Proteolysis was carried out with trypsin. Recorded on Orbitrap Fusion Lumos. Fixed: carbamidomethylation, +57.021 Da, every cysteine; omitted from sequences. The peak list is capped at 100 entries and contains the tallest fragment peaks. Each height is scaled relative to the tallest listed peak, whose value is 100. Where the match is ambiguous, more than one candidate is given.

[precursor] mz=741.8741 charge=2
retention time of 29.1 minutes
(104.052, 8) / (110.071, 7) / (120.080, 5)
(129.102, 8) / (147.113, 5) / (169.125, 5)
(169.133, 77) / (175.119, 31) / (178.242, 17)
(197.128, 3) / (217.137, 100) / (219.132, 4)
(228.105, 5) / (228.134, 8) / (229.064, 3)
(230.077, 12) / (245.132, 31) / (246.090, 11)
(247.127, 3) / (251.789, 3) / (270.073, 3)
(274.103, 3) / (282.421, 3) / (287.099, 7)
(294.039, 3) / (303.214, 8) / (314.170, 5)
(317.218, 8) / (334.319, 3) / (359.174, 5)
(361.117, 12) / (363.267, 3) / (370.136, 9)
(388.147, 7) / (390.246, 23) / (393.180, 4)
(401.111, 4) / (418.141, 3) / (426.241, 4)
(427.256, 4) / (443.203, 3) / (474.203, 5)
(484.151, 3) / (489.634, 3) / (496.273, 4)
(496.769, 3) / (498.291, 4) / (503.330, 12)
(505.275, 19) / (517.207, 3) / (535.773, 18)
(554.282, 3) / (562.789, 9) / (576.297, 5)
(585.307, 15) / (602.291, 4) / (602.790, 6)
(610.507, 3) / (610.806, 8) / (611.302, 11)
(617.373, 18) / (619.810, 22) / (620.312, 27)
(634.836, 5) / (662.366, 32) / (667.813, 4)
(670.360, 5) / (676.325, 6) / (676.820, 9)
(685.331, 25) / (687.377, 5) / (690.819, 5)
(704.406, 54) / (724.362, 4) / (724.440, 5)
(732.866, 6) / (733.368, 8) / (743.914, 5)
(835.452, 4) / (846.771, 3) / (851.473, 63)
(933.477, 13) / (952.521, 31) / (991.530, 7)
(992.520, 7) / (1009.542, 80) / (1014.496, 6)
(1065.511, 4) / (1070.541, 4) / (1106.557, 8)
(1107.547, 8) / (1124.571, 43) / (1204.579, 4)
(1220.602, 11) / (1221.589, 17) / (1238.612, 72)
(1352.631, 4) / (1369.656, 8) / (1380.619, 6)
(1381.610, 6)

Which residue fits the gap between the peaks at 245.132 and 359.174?
Taking the difference yields 114.042, in agreement with asparagine (N), residue mass 114.043.

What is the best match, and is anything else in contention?
LMNDGTFSNLSKR [confident, 99%]

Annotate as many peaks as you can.
217.137 a2; 1009.542 y9; 1238.612 y11; 851.473 y7; 704.406 y6; 1124.571 y10; 952.521 y8; 175.119 y1; 245.132 b2; 620.312 y11^2+i; 685.331 y12^2; 390.246 y3; 619.810 y11^2; 505.275 y9^2; 617.373 y5; 1221.589 y11-NH3; 361.117 int(MND); 503.330 y4; 230.077 int(ND); 611.302 y11-NH3^2; 1220.602 y11-H2O; 246.090 int(MN); 562.789 y10^2; 676.820 y12-NH3^2; 303.214 y2; 1107.547 y10-NH3; 733.368 precursor-H2O^2+i; 104.052 imm(M); 610.806 y11-H2O^2; 1106.557 y10-H2O; 1369.656 y12; 228.134 int(NL); 287.099 int(NDG); 992.520 y9-NH3; 388.147 int(NDGT); 991.530 y9-H2O; 732.866 precursor-H2O^2; 676.325 y12-H2O^2; 687.377 y6-NH3; 474.203 b4; 120.080 imm(F); 359.174 b3; 1352.631 y12-NH3; 426.241 y7^2; 496.273 y9-H2O^2; 393.180 int(GTFS); 274.103 int(DGT); 418.141 int(MNDG)

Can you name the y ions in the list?
y1, y2, y3, y4, y5, y6, y7, y8, y9, y10, y11 and y12.